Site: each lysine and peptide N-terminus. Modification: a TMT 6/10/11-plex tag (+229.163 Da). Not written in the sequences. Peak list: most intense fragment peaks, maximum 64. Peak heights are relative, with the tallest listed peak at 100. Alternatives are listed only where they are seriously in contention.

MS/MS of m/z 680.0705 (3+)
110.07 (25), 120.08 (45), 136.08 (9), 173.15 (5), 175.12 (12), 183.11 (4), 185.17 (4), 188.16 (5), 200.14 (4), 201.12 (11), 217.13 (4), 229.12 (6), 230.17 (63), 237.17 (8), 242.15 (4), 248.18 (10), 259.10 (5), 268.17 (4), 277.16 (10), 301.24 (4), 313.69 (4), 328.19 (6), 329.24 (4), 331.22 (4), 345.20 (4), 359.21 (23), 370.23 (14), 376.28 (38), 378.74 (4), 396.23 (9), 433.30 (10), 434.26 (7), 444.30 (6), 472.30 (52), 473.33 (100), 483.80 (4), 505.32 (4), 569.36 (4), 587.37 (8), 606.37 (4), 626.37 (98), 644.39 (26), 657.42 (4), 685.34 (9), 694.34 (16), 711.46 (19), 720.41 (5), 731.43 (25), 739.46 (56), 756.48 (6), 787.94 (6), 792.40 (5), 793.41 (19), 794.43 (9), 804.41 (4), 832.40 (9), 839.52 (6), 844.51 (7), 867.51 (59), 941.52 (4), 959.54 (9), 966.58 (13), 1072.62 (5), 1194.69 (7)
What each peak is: 376.28 [y1+ +K] | 473.33 [y2+ +P] | 237.17 [y2++] | 587.37 [y3+ +N] | 644.39 [y4+ +G] | 731.43 [y5+ +S] | 844.51 [y6+ +L] | 959.54 [y7+ +D] | 1072.62 [y8+ +L] | 359.21 [b1+ +E] | 472.30 [b2+ +L] | 569.36 [b3+ +P] | 626.37 [b4+ +G] | 739.46 [b5+ +L] | 867.51 [b6+ +Q] | 966.58 [b7+ +V] | 1194.69 [b9+ +LD] | 941.52 [y7-H2O+] | 331.22 [a1+] | 444.30 [a2+] | 711.46 [a5+] | 839.52 [a6+] | 183.11 [int(LS-H2O)] | 201.12 [int(LS)] | 229.12 [int(LD)] | 242.15 [int(LQ)] | 259.10 [int(SGN)] | 268.17 [int(LPG)] | 328.19 [int(VLD)] | 396.23 [int(PGLQ)] | 230.17 [whole tag]
Interpretation: ELPGLQVLDLSGNPK
P(correct): 99%
Elemental formula: C86[13C]8H158N20[15N]2O27; Precursor error: +1.0 ppm; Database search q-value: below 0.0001; Organism: Homo sapiens; Neutral mass: 2037.190 Da

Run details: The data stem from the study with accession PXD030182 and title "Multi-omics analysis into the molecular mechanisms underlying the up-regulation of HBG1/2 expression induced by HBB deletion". The sample is from Homo sapiens. FASP trypsin digestion, 6-plex TMT labelling, HPLC peptide fractionation, TiO2 phosphopeptide enrichment; nano-LC (EASY-nLC 1000) C18 gradient with formic acid/acetonitrile, Orbitrap Exploris 480, DDA top-15 HCD. Experimental condition: strain: HUDEP2; material: cells; mixed conditions: wild type and HBB knockout. Proteins were proteolysed with trypsin. Fragmentation was carried out by HCD.